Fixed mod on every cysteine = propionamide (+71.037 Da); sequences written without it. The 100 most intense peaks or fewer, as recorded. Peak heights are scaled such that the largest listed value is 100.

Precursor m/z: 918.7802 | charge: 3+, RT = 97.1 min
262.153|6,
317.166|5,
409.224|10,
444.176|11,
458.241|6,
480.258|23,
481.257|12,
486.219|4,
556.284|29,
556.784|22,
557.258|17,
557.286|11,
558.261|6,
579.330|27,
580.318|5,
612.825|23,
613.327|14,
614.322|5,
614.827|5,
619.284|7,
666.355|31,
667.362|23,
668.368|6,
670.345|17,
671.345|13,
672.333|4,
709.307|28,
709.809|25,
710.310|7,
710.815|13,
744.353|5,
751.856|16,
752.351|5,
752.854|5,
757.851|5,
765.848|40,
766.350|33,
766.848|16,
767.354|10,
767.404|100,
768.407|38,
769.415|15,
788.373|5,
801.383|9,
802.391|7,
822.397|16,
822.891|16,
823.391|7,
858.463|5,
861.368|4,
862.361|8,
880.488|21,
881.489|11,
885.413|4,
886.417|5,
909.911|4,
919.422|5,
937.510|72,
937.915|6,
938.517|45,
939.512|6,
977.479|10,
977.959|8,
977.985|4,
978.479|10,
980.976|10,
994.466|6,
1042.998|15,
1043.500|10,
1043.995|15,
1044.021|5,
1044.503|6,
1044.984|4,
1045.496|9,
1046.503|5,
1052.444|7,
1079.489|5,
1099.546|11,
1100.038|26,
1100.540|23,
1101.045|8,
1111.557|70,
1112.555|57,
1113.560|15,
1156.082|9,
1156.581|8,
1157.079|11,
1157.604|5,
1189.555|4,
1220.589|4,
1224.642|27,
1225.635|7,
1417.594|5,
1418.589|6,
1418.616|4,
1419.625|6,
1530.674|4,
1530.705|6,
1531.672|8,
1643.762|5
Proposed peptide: ADQELLMYSHDNIICGITSVAFSR [near certain]
PTMs: only the fixed ones; Chemical formula: C119H188N32O39S2; Theoretical neutral mass: 2753.3153 Da; Share of listed intensity explained: 87%; Stretches of unproven order: A1-Q3, Y8-N12, S23-R24
Marked peaks:
mz,ion
262.153,y(2)
409.224,y(3)
444.176,b(4)
458.241,int. IICG
480.258,y(4)
481.257,y(4) isotope
486.219,int. DQEL
556.284,y(10)++
556.784,y(10)++ isotope
557.258,b(5)
557.286,y(10)++ 2nd isotope
558.261,b(5) isotope
579.330,y(5)
612.825,y(11)++
613.327,y(11)++ isotope
666.355,y(6)
667.362,y(6) isotope
668.368,y(6) 2nd isotope
670.345,b(6)
671.345,b(6) isotope
709.307,b(12)++
709.809,b(12)++ isotope
710.310,b(12)++ 2nd isotope
765.848,b(13)++
766.350,b(13)++ isotope
766.848,b(13)++ 2nd isotope
767.354,b(13)++ 3rd isotope
767.404,y(7)
768.407,y(7) isotope
769.415,y(7) 2nd isotope
801.383,b(7)
802.391,b(7) isotope
822.397,b(14)++
822.891,b(14)++ isotope
823.391,b(14)++ 2nd isotope
880.488,y(8)
881.489,y(8) isotope
937.510,y(9)
937.915,b(16)++
938.517,y(9) isotope
939.512,y(9) 2nd isotope
977.479,y(17)++
977.985,y(17)++ isotope
978.479,y(17)++ 2nd isotope
994.466,b(17)++
1042.998,y(18)++
1043.500,y(18)++ isotope
1043.995,y(18)++ 2nd isotope
1044.503,y(18)++ 3rd isotope
1044.984,b(18)++
1079.489,b(19)-H2O++
1099.546,y(19)++
1100.038,y(19)++ isotope
1100.540,y(19)++ 2nd isotope
1101.045,y(19)++ 3rd isotope
1111.557,y(10)
1112.555,y(10) isotope
1113.560,y(10) 2nd isotope
1156.082,y(20)++
1156.581,y(20)++ isotope
1157.079,y(20)++ 2nd isotope
1220.589,y(21)++
1224.642,y(11)
1225.635,y(11) isotope
1417.594,b(12)
1418.589,b(12) isotope
1530.674,b(13)
1531.672,b(13) isotope
1643.762,b(14)

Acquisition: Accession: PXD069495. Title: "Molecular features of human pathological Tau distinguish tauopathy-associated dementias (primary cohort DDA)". Material from Homo sapiens was analysed. Recorded for this sample: material: cerebral cortex; clinical group: Alzheimer disease; extract: sarkosyl-insoluble fraction. The protein sample was treated with trypsin for digestion. The instrument used was timsTOF Pro.